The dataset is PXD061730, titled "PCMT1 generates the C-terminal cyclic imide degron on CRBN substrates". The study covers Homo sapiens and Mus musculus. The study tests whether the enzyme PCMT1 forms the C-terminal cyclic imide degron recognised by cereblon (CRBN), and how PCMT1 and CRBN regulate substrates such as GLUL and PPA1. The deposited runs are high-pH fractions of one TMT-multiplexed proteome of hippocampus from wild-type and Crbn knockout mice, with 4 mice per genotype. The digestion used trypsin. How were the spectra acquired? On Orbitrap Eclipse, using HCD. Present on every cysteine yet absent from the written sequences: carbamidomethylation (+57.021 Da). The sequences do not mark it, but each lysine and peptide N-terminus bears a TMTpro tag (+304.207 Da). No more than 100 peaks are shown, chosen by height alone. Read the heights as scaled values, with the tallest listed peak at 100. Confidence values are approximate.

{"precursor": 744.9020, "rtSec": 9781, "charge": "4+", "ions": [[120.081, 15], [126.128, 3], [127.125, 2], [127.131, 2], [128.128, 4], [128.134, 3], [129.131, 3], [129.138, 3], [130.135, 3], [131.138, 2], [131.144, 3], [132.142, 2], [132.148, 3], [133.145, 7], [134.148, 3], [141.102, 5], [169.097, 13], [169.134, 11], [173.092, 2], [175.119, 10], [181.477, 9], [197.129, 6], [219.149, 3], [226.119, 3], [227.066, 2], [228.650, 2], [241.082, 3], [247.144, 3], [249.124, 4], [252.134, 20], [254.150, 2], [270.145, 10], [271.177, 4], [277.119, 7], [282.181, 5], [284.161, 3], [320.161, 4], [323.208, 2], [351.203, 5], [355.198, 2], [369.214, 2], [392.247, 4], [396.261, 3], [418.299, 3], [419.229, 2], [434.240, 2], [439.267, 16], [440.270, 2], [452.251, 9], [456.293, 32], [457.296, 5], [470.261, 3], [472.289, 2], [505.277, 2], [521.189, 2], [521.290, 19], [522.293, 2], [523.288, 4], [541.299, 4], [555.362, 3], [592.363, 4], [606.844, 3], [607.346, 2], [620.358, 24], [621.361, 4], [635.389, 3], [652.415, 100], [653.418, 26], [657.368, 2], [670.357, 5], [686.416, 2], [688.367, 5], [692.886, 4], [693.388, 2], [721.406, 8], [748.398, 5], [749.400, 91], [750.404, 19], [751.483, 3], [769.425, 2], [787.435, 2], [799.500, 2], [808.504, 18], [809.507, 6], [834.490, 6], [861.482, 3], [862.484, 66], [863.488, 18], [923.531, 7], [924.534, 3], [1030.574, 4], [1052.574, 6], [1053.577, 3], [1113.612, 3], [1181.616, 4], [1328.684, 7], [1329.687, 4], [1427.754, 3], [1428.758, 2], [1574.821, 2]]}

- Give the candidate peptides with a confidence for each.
  SEVEIPATVTAFVFEEDGVPVPALR [99%]

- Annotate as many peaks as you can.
  652.415: y6 | 749.400: b4 | 862.484: b5 | 456.293: y4 | 653.418: y6 isotope | 620.358: b3 | 252.134: int. PAT-H2O | 521.290: b2 | 750.404: b4 isotope | 808.504: y8 | 863.488: b5 isotope | 439.267: y4-NH3 | 120.081: Imm-F | 169.097: int. PA | 169.134: int. VP-CO | 175.119: y1 | 270.145: int. PAT | 721.406: a4 | 277.119: int. FE | 923.531: y9 | 133.145: tag reporter | 1328.684: y12 | 809.507: y8 isotope | 834.490: a5 | 197.129: int. VP | 1052.574: y10 | 457.296: y4 isotope | 282.181: int. IPA | 141.102: int. PA-CO | 392.247: b1 | 1329.687: y12 isotope | 271.177: y2-NH3 | 541.299: int. PATVTA | 320.161: int. TAF | 592.363: a3 | 249.124: int. FE-CO | 1181.616: y11 | 1030.574: b7 | 128.128: tag reporter | 621.361: b3 isotope | 219.149: int. FV-CO | 247.144: int. FV | 1113.612: b8-H2O | 129.138: tag reporter | 751.483: y7 | 635.389: y6-NH3 | 1427.754: y13 | 134.148: tag reporter | 1053.577: y10 isotope | 126.128: tag reporter | 132.148: tag reporter | 130.135: tag reporter | 129.131: tag reporter | 131.144: tag reporter | 555.362: y5 | 924.534: y9 isotope | 128.134: tag reporter | 470.261: int. PATVT | 228.650: y4^2+ | 369.214: int. PATV | 440.270: y4-NH3 isotope | 131.138: tag reporter | 254.150: int. GVP | 127.131: tag reporter | 127.125: tag reporter | 173.092: int. AT | 522.293: b2 isotope | 419.229: int. VTAF | 1574.821: y14 | 521.189: int. FEED | 1428.758: y13 isotope | 132.142: tag reporter

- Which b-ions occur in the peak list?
  b1, b2, b3, b4, b5 and b7.